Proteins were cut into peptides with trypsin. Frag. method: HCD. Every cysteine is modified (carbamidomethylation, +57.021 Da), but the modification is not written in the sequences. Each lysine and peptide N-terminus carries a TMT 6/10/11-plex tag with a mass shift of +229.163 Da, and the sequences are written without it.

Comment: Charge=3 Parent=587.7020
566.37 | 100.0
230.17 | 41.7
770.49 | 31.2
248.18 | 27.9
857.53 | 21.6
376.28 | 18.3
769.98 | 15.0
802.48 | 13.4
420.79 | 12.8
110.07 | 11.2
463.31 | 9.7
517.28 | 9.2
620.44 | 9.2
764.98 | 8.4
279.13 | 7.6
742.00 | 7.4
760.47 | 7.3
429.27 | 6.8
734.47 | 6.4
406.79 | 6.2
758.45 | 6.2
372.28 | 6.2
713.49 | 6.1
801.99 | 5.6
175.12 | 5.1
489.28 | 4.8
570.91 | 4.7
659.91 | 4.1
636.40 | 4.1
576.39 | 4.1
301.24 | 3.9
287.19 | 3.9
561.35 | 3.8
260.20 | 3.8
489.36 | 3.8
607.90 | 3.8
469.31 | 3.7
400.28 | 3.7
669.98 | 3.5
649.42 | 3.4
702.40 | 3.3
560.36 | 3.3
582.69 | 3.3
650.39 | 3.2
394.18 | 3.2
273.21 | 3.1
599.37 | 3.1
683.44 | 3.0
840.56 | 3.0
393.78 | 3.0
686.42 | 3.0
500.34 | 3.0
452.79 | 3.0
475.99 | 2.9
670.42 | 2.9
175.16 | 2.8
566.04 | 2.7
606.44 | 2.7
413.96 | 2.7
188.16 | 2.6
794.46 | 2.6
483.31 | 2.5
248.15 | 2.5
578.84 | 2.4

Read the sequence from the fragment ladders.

Precursor neutral mass is 1760.084 Da (m/z 587.7020, charge state 3+).

y ions in order from the C-terminus, measured from water plus a proton (19.018):
y1 376.28: +357.26 = K(+229.16)
y2 463.31: +87.03 = S
y3 576.39: +113.08 = L/I
y5 760.47: +184.08 = maybe P + S; order not shown
y6 857.53: +97.06 = P
Delta mass, final y ion to intact peptide (MH+): 903.56 = an unread stretch

From a start of one proton (1.007), the b ions read from the N-terminal end:
b1 287.19: +286.18 = G with the terminal +229.16
b2 400.28: +113.09 = L/I

Between the cleavages of b 400.28 and y 857.53, by the precursor mass: 504.29 = maybe K(+229.16) + M(+15.99); order not shown

Result: GL<gap 504.29>P<gap 184.08>LSK, incomplete where a mass is shown. Read L as L or I.

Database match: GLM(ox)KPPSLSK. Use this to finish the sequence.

- M(ox)K(tmt): calculated 504.293, observed 504.29
- PS: calculated 184.085, observed 184.08
Calculated mass 1760.084 Da; observed 1760.084 Da.

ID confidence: secure
Marked peaks:
| m/z | ion |
|---|---|
| 566.37 | p-CH4SO+++ |
| 230.17 | tag ion |
| 857.53 | y6 |
| 376.28 | y1 |
| 463.31 | y2 |
| 760.47 | y5 |
| 429.27 | y6++ |
| 372.28 | a2 |
| 576.39 | y3 |
| 287.19 | b1 |
| 607.90 | y7++ |
| 400.28 | b2 |
| 452.79 | b4++ |
| 483.31 | b3-CH4SO |